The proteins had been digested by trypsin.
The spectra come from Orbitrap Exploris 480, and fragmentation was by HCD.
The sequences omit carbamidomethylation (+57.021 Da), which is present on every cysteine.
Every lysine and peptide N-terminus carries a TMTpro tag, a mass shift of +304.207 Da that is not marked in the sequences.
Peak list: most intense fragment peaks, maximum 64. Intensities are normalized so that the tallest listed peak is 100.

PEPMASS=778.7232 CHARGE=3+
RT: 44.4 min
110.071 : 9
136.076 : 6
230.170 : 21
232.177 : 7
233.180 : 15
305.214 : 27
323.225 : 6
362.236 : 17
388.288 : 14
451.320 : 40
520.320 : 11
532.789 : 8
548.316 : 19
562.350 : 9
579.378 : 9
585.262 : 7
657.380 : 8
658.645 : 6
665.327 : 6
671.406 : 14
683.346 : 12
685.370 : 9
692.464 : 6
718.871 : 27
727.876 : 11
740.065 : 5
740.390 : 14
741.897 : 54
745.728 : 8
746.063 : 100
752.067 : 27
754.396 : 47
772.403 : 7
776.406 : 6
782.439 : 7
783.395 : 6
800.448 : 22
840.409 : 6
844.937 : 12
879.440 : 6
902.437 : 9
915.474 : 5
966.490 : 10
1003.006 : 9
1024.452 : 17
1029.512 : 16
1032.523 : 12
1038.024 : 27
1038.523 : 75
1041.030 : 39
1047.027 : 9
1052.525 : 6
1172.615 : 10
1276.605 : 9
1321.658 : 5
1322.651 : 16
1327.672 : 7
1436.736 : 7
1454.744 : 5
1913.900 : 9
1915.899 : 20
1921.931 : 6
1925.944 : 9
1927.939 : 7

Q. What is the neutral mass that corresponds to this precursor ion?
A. 2333.148 Da, calculated as (m/z − 1.00728) × 3.

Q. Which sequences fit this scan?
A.
1. GWHS(+79.97)PGRGSLDEGYK, probability 99%

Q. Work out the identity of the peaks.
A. 110.07 = imm H, 136.08 = imm Y, 305.21 = intact tag, 362.24 = b1, 451.32 = y1, 520.32 = a2, 532.79 = b7-H3PO4++, 548.32 = b2, 657.38 = a3, 671.41 = y3, 685.37 = b3, 718.87 = b11-H3PO4++, 741.90 = y11++, 746.06 = p-H3PO4+++, 754.40 = b4-H3PO4, 776.41 = y12-H3PO4++, 782.44 = y4-H2O, 783.40 = b12-H3PO4++, 800.45 = y4, 844.94 = y13-H3PO4++, 915.47 = y5, 1172.62 = y8, 1436.74 = b11-H3PO4

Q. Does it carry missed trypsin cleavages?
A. 1 missed: after R7.

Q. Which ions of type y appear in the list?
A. y1, y3, y4, y5, y8 and y11.

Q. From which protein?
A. Cation channel sperm-associated auxiliary subunit zeta (CATSPERZ, Q9NTU4), residues 64 to 78.

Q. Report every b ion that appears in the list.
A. b1, b2 and b3.